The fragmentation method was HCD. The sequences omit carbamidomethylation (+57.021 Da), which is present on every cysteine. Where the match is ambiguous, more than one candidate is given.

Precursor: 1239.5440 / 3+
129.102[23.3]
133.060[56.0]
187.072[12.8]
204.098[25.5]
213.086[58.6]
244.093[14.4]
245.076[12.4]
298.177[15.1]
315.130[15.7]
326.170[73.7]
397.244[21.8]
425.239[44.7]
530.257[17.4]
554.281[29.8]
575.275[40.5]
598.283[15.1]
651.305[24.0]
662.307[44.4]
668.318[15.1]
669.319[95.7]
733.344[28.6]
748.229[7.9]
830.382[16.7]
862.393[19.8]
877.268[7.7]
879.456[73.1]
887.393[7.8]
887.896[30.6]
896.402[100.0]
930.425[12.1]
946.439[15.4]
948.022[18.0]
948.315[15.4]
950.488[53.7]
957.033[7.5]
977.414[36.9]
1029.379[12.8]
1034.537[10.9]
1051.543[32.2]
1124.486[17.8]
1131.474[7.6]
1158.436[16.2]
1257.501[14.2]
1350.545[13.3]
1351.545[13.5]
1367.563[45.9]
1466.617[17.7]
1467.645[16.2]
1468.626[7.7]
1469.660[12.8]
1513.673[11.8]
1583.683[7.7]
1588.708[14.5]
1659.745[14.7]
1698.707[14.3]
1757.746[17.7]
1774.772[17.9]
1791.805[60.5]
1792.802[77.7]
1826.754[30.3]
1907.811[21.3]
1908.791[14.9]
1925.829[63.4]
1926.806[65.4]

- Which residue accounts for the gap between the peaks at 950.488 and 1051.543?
  With a residue mass of 101.048, threonine (T) matches the gap of 101.055.

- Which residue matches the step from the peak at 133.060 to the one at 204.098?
  The difference is 71.038, which corresponds to alanine (A), residue mass 71.037.

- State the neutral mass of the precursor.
  3715.610 Da = 3 × (m/z − 1.00728).

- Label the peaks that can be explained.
  y1 = 133.060, y2 = 204.098, y5 = 575.275, y6 = 662.307, y7 = 733.344, y8 = 862.393, y9 = 977.414, y10 = 1124.486, y12 = 1367.563, y13 = 1466.617, y16 = 1791.805, y16++ = 896.402, b6 = 598.283, b7 = 669.319, b9 = 879.456, b10 = 950.488, b11 = 1051.543, b15 = 1467.645, b18 = 1826.754, b19 = 1925.829, b34++ = 1792.802, y2-NH3 = 187.072, y3-H2O = 315.130, y12-NH3 = 1350.545, y16-NH3 = 1774.772, y16-H2O++ = 887.393, y16-NH3++ = 887.896, b7-H2O = 651.305, b14-NH3++ = 668.318, b19-H2O = 1907.811, b19-NH3 = 1908.791, internal PD = 213.086, internal EN = 244.093, internal ED = 245.076, internal EVP = 326.170, internal VPDL = 425.239, internal PDLVE = 554.281, y12-NH3 isotope = 1351.545

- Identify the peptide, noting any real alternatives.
  [-17.0265]-QSVDGKAPLATGEDDDDEVPDLVENFDEASKNEAN, probability 0.99